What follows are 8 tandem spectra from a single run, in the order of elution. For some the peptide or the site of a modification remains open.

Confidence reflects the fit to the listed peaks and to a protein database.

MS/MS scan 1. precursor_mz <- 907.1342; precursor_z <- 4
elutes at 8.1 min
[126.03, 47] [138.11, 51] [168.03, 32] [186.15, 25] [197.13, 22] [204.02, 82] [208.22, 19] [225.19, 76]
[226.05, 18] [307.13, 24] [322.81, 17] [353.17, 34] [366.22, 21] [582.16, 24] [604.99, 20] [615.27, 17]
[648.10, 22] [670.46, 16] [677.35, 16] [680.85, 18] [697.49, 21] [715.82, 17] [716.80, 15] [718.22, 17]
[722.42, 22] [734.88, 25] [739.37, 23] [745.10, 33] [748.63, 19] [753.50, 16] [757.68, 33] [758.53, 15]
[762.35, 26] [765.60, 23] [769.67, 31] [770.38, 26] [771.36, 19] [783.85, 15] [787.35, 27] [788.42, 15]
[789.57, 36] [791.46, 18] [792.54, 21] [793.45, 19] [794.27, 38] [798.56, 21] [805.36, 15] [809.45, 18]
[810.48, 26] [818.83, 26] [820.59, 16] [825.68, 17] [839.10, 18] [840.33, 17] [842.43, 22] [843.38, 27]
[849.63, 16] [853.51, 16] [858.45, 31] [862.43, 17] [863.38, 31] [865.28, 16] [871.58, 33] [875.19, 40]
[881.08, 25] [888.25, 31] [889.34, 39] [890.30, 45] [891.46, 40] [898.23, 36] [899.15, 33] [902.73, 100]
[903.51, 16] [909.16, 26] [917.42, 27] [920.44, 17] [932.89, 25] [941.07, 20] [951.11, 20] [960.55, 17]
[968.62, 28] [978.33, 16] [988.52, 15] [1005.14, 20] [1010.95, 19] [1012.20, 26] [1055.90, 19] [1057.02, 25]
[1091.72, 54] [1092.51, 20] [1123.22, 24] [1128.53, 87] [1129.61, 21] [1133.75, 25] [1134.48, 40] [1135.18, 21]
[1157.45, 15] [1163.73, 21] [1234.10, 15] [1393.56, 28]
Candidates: {"SHQSSYGQHGSGSSQSSGYGQHGSSSGQTSGFGQ[Deamidated]HR with an M+1 precursor": "probable"}
Observed mass: 3624.508 Da (M+1 peak) | Order taken from the database: S1-H2, S4-Q8, H9-S17, G18-H22, G23-Q28, S30-R36
Fragment assignments: 789.57 is y7, 890.30 is y8, 1393.56 is y14, 697.49 is y14²⁺, 968.62 is y19²⁺, 1091.72 is y33³⁺, 1134.48 is y34³⁺, 225.19 is b2, 353.17 is b3, 875.19 is b8, 745.10 is b22³⁺, 197.13 is a2, 858.45 is y17²⁺ or b8-NH3, 1012.20 is y20²⁺ or b9, 902.73 is precursor-H2O⁴⁺

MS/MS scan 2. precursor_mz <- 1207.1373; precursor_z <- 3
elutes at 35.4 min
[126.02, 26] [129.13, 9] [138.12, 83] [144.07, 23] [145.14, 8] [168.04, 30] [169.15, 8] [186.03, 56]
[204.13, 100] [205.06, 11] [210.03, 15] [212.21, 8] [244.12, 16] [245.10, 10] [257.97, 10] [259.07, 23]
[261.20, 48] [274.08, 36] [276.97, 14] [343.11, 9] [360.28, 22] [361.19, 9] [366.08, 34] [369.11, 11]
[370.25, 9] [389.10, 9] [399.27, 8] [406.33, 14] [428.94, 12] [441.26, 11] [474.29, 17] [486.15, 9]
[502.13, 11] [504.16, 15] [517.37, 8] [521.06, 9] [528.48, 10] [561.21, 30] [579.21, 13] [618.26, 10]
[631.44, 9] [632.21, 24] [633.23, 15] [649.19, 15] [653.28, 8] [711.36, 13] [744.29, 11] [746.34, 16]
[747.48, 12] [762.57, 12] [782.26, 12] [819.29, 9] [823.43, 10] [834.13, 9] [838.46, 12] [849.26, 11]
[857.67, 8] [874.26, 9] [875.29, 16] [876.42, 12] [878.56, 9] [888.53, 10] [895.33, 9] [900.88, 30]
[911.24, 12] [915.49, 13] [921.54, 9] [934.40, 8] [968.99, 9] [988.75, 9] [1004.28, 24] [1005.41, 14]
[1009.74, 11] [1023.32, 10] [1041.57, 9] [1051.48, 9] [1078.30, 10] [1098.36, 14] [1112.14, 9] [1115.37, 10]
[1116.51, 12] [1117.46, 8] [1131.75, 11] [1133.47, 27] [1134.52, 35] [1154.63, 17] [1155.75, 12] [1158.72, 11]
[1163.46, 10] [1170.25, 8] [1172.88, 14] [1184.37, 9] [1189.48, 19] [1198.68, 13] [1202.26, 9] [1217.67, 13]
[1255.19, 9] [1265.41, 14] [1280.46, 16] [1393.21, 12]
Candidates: {"M[Oxidation]QEDEFDQGNQEQEDNSNAEMEEENASNVNK with an M+1 precursor": "possible", "M[Oxidation]QEDEFDQGNQEQEDNSNAEMEEEN[Deamidated]ASNVNK": "unlikely"}
Observed mass: 3618.390 Da (M+1 peak)
Fragment assignments (top candidate): 261.20 is y2, 360.28 is y3, 474.29 is y4, 561.21 is y5, 632.21 is y6, 746.34 is y7, 875.29 is y8, 1004.28 is y9, 1133.47 is y10, 649.19 is b5, 911.24 is b7, 343.11 is y3-NH3, 257.97 is b2-H2O, 259.07 is b2-NH3, 502.13 is b4-H2O, 1078.30 is b9-H2O or b18²⁺, 876.42 is y8 isotope, 1005.41 is y9 isotope

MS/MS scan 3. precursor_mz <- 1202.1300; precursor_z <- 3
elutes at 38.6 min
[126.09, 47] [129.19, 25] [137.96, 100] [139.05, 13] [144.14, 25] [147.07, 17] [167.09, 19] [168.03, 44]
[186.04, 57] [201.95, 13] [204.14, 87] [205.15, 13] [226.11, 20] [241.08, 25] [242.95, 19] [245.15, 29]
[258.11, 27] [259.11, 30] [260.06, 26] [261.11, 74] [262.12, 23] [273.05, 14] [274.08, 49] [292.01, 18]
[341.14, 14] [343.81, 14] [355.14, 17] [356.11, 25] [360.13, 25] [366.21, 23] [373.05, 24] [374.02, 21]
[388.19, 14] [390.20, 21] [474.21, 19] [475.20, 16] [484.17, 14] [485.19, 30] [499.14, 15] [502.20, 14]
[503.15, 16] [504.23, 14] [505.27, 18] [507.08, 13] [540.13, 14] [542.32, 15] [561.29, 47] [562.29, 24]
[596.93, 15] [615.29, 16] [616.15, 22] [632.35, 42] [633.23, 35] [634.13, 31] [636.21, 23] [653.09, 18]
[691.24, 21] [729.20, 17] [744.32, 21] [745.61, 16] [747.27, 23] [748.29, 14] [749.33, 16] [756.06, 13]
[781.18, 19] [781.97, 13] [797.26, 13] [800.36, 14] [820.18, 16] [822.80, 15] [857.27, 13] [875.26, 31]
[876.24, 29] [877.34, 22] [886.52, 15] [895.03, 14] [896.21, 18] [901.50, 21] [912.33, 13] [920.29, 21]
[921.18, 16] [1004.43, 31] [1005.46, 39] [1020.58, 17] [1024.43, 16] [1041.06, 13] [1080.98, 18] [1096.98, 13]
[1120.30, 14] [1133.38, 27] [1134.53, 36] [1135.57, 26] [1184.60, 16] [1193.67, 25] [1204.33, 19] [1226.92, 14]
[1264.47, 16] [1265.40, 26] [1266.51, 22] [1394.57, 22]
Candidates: {"MQ[Deamidated]EDEFDQGNQEQEDNSNAEMEEEN[Deamidated]ASNVNK": "unlikely", "MQEDEFDQ[Deamidated]GNQEQEDNSNAEMEEEN[Deamidated]ASNVNK": "unlikely", "MQ[Deamidated]EDEFDQGNQEQEDNSNAEMEEENASNVN[Deamidated]K": "unlikely", "MQEDEFDQGNQEQEDN[Deamidated]SNAEMEEEN[Deamidated]ASNVNK": "unlikely"}
The doubt is over which residue is modified.
Observed mass: 3603.368 Da
Fragment assignments (top candidate): 147.07 is y1, 360.13 is y3, 474.21 is y4, 561.29 is y5, 632.35 is y6, 747.27 is y7, 1005.46 is y9, 1134.53 is y10, 1265.40 is y11, 1394.57 is y12, 390.20 is b3, 781.18 is b6, 896.21 is b7, 1024.43 is b8, 615.29 is y6-NH3, 373.05 is b3-NH3, 616.15 is b5-H2O, 261.11 is y2 or b2, 562.29 is y5 isotope, 1135.57 is y10 isotope, 1266.51 is y11 isotope

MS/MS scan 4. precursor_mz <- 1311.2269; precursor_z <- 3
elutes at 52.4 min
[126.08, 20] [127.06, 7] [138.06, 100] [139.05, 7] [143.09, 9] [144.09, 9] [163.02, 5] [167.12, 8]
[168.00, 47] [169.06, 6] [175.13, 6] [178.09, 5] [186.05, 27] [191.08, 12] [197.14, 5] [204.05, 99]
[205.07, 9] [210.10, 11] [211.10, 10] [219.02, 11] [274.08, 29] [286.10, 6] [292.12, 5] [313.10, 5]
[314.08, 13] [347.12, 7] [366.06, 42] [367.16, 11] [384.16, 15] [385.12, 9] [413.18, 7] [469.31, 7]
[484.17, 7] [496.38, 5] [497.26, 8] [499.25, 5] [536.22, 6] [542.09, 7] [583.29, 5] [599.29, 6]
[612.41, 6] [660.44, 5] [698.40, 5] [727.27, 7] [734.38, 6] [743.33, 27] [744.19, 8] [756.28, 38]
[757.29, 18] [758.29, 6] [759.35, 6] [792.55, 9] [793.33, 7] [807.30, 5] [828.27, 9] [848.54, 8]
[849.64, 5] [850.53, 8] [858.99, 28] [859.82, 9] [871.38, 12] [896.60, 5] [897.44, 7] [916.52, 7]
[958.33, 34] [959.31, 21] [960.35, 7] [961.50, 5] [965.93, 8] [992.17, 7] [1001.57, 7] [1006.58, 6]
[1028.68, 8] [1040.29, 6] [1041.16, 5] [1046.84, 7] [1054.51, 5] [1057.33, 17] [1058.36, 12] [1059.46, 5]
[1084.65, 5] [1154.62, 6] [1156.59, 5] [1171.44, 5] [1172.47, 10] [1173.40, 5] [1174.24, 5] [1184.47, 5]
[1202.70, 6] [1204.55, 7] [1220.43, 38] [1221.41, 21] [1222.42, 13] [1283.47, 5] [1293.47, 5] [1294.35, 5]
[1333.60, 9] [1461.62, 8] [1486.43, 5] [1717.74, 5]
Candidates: {"SMQPGSDQNHFC[Carbamidomethyl]QPTDVAVDPGTGAIYVSDGYC[Carbamidomethyl]NSR with an M+1 precursor": "possible", "SMQPGSDQ[Deamidated]NHFC[Carbamidomethyl]QPTDVAVDPGTGAIYVSDGYC[Carbamidomethyl]NSR": "unlikely", "SMQPGSDQN[Deamidated]HFC[Carbamidomethyl]QPTDVAVDPGTGAIYVSDGYC[Carbamidomethyl]NSR": "unlikely", "SMQPGSDQNHFC[Carbamidomethyl]Q[Deamidated]PTDVAVDPGTGAIYVSDGYC[Carbamidomethyl]NSR": "unlikely"}
Observed mass: 3930.659 Da (M+1 peak)
Fragment assignments (top candidate): 175.13 is y1, 536.22 is y4, 756.28 is y6, 871.38 is y7, 958.33 is y8, 1057.33 is y9, 1220.43 is y10, 1333.60 is y11, 1461.62 is y13, 858.99 is y16²⁺, 965.93 is y18²⁺, 219.02 is b2, 347.12 is b3, 759.35 is b13²⁺, 1156.59 is b21²⁺, 484.17 is b5-NH3, 191.08 is a2, 757.29 is y6 isotope, 959.31 is y8 isotope, 1058.36 is y9 isotope, 1221.41 is y10 isotope

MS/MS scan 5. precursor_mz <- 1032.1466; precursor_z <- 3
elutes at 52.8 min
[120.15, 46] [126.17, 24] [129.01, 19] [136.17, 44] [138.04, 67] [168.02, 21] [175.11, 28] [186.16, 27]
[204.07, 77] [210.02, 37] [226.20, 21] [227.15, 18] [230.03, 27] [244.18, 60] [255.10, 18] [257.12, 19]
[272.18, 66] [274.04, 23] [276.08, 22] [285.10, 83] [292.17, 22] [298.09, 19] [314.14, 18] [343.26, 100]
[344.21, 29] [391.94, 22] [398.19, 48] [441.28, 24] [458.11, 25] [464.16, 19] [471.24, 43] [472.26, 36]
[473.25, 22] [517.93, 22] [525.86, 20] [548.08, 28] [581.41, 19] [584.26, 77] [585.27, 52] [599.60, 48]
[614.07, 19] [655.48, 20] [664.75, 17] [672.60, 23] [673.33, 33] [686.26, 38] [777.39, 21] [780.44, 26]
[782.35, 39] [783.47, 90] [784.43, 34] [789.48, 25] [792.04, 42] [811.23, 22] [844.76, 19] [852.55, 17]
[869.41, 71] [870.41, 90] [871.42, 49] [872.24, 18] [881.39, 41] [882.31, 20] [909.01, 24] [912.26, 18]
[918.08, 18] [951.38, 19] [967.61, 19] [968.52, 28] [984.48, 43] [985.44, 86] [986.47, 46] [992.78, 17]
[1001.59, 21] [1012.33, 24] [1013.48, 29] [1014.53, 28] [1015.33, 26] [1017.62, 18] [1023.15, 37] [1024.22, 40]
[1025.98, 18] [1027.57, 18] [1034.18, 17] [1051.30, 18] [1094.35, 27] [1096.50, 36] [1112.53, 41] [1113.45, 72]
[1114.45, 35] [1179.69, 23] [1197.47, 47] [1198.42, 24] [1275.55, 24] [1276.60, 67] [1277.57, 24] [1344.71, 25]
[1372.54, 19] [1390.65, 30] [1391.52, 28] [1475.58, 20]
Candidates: {"FHLGEPEASTQFMTQNYQDSPTLQ[Deamidated]APR": "probable"}
Observed mass: 3093.418 Da | Order taken from the database: F1-H2, G4-E5, P6-A8, T14-Q15
Fragment assignments: 175.11 is y1, 272.18 is y2, 343.26 is y3, 472.26 is y4, 585.27 is y5, 686.26 is y6, 783.47 is y7, 870.41 is y8, 985.44 is y9, 1113.45 is y10, 1276.60 is y11, 1390.65 is y12, 1013.48 is y17²⁺, 285.10 is b2, 398.19 is b3, 584.26 is b5, 881.39 is b8, 441.28 is b8²⁺, 968.52 is b9, 1197.47 is b11, 1344.71 is b12, 1475.58 is b13, 255.10 is y2-NH3, 257.12 is a2, 120.15 is F immonium, 136.17 is Y immonium, 784.43 is y7 isotope, 871.42 is y8 isotope, 882.31 is b8 isotope, 986.47 is y9 isotope, 1114.45 is y10 isotope, 1198.42 is b11 isotope, 1277.57 is y11 isotope, 1391.52 is y12 isotope

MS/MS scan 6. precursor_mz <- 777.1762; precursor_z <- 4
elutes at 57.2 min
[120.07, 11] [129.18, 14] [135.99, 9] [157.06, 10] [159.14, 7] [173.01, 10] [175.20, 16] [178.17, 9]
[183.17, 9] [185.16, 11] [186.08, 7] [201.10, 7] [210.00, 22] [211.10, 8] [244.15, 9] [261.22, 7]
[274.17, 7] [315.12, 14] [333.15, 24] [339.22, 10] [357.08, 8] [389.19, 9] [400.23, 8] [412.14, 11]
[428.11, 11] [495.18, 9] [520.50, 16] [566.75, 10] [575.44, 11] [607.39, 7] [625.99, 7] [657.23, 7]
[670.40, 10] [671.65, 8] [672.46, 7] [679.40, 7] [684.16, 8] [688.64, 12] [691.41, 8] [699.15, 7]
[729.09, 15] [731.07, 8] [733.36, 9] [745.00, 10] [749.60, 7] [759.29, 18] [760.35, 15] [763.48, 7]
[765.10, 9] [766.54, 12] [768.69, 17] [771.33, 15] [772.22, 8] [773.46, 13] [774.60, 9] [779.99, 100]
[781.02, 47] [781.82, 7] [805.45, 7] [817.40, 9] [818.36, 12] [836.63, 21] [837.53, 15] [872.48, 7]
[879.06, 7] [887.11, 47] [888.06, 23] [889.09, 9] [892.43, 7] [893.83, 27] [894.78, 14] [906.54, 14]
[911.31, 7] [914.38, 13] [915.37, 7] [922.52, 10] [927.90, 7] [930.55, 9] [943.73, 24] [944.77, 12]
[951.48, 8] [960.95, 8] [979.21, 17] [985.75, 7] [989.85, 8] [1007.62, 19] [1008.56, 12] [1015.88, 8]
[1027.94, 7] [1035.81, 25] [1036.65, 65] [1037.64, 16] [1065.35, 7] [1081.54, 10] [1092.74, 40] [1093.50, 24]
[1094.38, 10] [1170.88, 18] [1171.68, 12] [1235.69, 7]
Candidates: {"IAGDAPLQGVLGGALTIPCHVHYLRPPPSR": "confident"}
Observed mass: 3104.676 Da | Order taken from the database: I1-A2, G3-A5, P6-Q8, G9-V10, A14-L15, P18-H22, Y23-S29
Fragment assignments: 175.20 is y1, 985.75 is y8, 779.99 is y13²⁺, 836.63 is y14²⁺, 887.11 is y15²⁺, 979.21 is y17²⁺, 729.09 is y20³⁺, 1170.88 is y22²⁺, 893.83 is y25³⁺, 185.16 is b2, 766.54 is b8, 922.52 is b10, 1035.81 is b11, 244.15 is y2-H2O, 339.22 is b4-H2O, 749.60 is b8-NH3, 691.41 is y19³⁺ or y6-H2O, 1007.62 is y18²⁺ or a11, 1092.74 is b12 or y20²⁺, 135.99 is Y immonium

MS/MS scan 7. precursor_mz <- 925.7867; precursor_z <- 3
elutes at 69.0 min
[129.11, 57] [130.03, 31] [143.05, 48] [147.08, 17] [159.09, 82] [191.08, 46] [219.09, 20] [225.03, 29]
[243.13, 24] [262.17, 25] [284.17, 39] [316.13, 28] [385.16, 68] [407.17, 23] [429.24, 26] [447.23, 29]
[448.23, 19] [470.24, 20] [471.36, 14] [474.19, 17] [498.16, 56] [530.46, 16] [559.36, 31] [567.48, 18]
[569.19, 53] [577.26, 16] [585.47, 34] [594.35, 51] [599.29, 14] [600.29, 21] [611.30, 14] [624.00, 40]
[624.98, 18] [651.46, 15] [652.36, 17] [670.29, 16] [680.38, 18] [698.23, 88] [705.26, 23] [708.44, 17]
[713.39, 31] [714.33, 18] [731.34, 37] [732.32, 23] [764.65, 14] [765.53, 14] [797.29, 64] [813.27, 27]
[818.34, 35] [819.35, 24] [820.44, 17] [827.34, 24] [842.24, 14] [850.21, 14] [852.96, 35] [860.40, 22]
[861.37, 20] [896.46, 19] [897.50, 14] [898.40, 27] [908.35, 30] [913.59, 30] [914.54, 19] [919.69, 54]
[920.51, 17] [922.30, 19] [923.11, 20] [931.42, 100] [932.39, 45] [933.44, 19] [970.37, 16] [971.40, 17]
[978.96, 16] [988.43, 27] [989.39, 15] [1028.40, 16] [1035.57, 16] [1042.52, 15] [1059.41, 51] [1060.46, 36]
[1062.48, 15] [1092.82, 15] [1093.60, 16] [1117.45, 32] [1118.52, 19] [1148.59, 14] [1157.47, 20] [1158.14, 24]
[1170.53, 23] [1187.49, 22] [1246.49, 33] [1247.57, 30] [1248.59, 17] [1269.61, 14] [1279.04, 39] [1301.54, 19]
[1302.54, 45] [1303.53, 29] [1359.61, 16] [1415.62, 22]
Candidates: {"SMGGKEDLIWELLN[Deamidated]QAQEHFGKDK with an M+1 precursor": "probable", "SMGGKEDLIWELLNQ[Deamidated]AQEHFGKDK with an M+1 precursor": "unlikely"}
Observed mass: 2774.338 Da (M+1 peak) | Order taken from the database: S1-M2, G3-K5, E6-D7, G21-K22
Fragment assignments (top candidate): 147.08 is y1, 262.17 is y2, 447.23 is y4, 594.35 is y5, 731.34 is y6, 860.40 is y7, 988.43 is y8, 1059.41 is y9, 530.46 is y9²⁺, 1187.49 is y10, 1302.54 is y11, 1415.62 is y12, 708.44 is y12²⁺, 978.96 is y16²⁺, 1035.57 is y17²⁺, 1157.47 is y19²⁺, 1279.04 is y22²⁺, 852.96 is y22³⁺, 219.09 is b2, 705.26 is b7, 818.34 is b8, 931.42 is b9, 1117.45 is b10, 559.36 is b10²⁺, 1246.49 is b11, 624.00 is b11²⁺, 1359.61 is b12, 680.38 is b12²⁺, 129.11 is y1-H2O, 429.24 is y4-H2O, 577.26 is y5-NH3, 971.40 is y8-NH3, 1170.53 is y10-NH3, 191.08 is a2, 919.69 is precursor-H2O³⁺, 159.09 is W immonium, 819.35 is b8 isotope, 932.39 is b9 isotope, 989.39 is y8 isotope, 1060.46 is y9 isotope, 1118.52 is b10 isotope, 1247.57 is b11 isotope, 1303.53 is y11 isotope

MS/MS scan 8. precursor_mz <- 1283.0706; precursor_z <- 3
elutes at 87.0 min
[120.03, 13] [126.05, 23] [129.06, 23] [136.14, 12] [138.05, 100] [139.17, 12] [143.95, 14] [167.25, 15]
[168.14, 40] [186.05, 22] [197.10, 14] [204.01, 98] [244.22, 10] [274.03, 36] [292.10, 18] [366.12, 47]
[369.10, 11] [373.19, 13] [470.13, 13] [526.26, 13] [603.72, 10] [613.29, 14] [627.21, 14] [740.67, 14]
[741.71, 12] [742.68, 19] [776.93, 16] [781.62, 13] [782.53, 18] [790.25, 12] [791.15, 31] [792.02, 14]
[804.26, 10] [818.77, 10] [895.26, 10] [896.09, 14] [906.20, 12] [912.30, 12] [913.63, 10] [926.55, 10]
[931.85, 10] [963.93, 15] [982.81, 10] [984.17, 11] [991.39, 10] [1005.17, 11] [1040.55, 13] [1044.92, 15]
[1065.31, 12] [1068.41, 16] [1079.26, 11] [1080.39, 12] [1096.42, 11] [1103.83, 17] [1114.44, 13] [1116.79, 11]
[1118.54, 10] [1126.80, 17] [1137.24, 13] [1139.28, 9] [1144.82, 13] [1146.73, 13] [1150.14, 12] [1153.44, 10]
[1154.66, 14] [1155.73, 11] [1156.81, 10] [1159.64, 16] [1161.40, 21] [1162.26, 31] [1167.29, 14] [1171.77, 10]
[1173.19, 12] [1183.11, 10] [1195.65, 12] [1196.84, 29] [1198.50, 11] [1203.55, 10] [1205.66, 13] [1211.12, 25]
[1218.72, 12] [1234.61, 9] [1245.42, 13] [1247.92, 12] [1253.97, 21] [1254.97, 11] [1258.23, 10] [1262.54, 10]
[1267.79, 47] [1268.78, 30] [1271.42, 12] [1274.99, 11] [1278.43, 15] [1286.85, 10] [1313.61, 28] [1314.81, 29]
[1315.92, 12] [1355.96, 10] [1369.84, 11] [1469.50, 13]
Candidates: no confident match
Observed mass: 3846.190 Da

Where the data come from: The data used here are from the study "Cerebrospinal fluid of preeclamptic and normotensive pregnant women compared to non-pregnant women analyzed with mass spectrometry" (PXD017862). Source organism: Homo sapiens. Digestion: trypsin. These are HCD spectra acquired on Orbitrap Fusion Lumos. Fragment m/z values are accurate only to about 0.5.